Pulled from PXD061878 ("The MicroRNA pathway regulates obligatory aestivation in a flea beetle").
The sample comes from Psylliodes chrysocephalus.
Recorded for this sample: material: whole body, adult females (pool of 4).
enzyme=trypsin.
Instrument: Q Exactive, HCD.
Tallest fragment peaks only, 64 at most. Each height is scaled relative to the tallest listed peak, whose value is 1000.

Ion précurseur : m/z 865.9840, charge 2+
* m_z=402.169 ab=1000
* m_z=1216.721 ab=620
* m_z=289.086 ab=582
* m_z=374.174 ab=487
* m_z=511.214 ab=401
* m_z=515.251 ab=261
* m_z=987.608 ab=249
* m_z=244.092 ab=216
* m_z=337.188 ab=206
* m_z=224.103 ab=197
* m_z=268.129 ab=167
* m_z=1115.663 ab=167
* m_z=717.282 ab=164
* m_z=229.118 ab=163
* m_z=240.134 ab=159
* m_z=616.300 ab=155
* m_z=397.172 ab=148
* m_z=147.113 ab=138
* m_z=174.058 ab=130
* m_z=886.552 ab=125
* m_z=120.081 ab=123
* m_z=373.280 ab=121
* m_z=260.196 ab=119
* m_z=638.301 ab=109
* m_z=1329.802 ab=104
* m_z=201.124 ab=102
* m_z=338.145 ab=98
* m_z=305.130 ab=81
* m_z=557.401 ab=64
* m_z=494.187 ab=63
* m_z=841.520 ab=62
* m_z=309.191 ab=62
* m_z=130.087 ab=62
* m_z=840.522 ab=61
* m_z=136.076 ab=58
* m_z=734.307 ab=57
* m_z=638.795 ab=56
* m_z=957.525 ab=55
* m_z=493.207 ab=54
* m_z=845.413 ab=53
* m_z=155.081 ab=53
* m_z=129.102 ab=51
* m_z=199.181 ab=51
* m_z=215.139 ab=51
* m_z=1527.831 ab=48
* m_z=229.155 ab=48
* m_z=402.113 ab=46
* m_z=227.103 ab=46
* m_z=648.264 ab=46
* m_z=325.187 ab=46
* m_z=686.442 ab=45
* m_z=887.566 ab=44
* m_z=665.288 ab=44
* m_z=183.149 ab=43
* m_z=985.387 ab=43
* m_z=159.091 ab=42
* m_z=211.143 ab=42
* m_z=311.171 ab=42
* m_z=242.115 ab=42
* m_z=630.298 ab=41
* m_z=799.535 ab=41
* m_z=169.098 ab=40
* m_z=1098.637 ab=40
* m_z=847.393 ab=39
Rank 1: [+42.0106]-MDLITQTSLEALLLK
Certainty: 99%
Molecular formula: C77H135N17O25S
Calculated monoisotopic mass: 1729.9536 Da
Share of listed intensity explained: 59%
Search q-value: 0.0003
Protein's organism: Psylliodes chrysocephalus
Precursor neutral mass: 1729.953 Da
Order not shown by the fragments: A11-L12
Interpreted peaks:
  129.102 y1-H2O
  130.087 y1-NH3
  147.113 y1
  174.058 b1
  201.124 int SL
  215.139 int IT
  229.118 int DL
  260.196 y2
  289.086 b2
  373.280 y3
  374.174 a3
  402.169 b3
  515.251 b4
  557.401 y5
  616.300 b5
  686.442 y6
  799.535 y7
  845.413 b7
  886.552 y8
  987.608 y9
  1098.637 y10-NH3
  1115.663 y10
  1216.721 y11
  1329.802 y12